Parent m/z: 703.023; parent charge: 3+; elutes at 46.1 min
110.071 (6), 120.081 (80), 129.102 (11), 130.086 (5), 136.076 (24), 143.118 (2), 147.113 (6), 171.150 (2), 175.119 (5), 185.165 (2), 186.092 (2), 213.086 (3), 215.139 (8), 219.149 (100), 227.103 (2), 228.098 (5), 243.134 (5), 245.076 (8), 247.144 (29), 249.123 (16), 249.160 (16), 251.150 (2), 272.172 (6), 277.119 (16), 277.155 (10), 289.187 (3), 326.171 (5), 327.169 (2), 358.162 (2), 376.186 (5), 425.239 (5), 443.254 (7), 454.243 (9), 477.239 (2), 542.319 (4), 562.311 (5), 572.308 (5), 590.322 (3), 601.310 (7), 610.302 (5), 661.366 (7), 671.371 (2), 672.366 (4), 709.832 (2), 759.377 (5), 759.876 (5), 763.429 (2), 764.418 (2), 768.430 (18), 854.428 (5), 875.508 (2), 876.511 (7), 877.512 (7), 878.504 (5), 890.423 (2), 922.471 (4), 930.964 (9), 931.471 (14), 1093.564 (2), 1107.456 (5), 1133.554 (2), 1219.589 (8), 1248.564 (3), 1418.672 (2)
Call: FVETLVVADDKM(+15.99)AAFHGAGL
Estimated confidence: very high, 99%
Modifications: oxidation on M12; Molecular formula: C95H147N23O29S; Calculated monoisotopic mass: 2106.0456 Da; Taxon: Homo sapiens; Order taken from the database: F1-V2, V7-A8, D10-K11, M12-A14, H16-L20
What each peak is:
110.071 6 immonium H
120.081 80 immonium F
129.102 11 ?
130.086 5 ?
136.076 24 ?
143.118 2 ?
147.113 6 ?
171.150 2 ?
175.119 5 ?
185.165 2 ?
186.092 2 ?
213.086 3 ?
215.139 8 TL internal
219.149 100 a2
227.103 2 ?
228.098 5 ?
243.134 5 ?
245.076 8 ?
247.144 29 b2
249.123 16 ?
249.160 16 ?
251.150 2 ?
272.172 6 ?
277.119 16 ?
277.155 10 ?
289.187 3 ?
326.171 5 ?
327.169 2 ?
358.162 2 ?
376.186 5 b3
425.239 5 ?
443.254 7 VETL internal
454.243 9 y5
477.239 2 b4
542.319 4 ?
562.311 5 ?
572.308 5 b5-H2O
590.322 3 b5
601.310 7 y6
610.302 5 ?
661.366 7 ?
671.371 2 b6-H2O
672.366 4 ?
709.832 2 y14 2+
759.377 5 y15 2+
759.876 5 y15 2+ M+1
763.429 2 ?
764.418 2 ?
768.430 18 ?
854.428 5 ?
875.508 2 ?
876.511 7 ?
877.512 7 ?
878.504 5 ?
890.423 2 y9
922.471 4 ?
930.964 9 y18 2+
931.471 14 y18 2+ M+1
1093.564 2 ?
1107.456 5 ?
1133.554 2 y11
1219.589 8 ?
1248.564 3 y12
1418.672 2 y14

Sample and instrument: The origin of the sample is Homo sapiens. Spectra were acquired by HCD fragmentation.